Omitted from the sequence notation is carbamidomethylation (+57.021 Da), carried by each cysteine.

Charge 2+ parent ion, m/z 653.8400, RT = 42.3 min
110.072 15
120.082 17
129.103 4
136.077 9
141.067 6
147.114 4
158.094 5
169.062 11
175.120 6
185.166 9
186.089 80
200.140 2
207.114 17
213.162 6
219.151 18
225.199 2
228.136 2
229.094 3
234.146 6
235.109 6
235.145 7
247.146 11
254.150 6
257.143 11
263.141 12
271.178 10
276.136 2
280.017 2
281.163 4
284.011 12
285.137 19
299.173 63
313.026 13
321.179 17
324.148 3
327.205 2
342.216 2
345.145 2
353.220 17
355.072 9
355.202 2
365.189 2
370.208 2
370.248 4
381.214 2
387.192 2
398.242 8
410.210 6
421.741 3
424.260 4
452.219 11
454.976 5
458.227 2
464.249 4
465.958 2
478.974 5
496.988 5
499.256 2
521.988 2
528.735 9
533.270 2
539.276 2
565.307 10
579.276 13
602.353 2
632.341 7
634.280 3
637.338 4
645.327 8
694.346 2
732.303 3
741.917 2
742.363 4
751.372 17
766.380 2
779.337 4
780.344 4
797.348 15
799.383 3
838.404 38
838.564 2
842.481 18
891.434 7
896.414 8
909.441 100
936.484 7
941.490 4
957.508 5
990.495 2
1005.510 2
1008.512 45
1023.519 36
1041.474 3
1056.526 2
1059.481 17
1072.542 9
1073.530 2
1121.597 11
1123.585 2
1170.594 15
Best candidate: ANLVASGELMSSK
Conf.: very high
Next best: none in contention
Molecular formula: C54H95N15O20S | Calculated mass: 1305.6599 Da | Precursor error: +4.3 ppm
Marked peaks: 129.103 [y1-H2O] | 147.114 [y1] | 158.094 [a2] | 169.062 [b2-NH3] | 185.166 [LV-CO internal] | 186.089 [b2] | 200.140 [NL-CO internal] | 213.162 [LV internal] | 228.136 [NL internal] | 234.146 [y2] | 271.178 [a3] | 281.163 [b3-H2O] | 299.173 [b3] | 321.179 [y3] | 327.205 [NLV internal] | 345.145 [ASGE internal] | 370.248 [a4] | 381.214 [b4-NH3] | 387.192 [SGEL internal] | 398.242 [b4] | 452.219 [y4] | 565.307 [y5] | 645.327 [parent-NH3²⁺] | 694.346 [y6] | 751.372 [y7] | 838.404 [y8] | 891.434 [y9-H2O] | 909.441 [y9] | 990.495 [y10-H2O] | 1008.512 [y10] | 1073.530 [b11] | 1121.597 [y11]

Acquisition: Sample organism: Homo sapiens. Precursors were fragmented using HCD.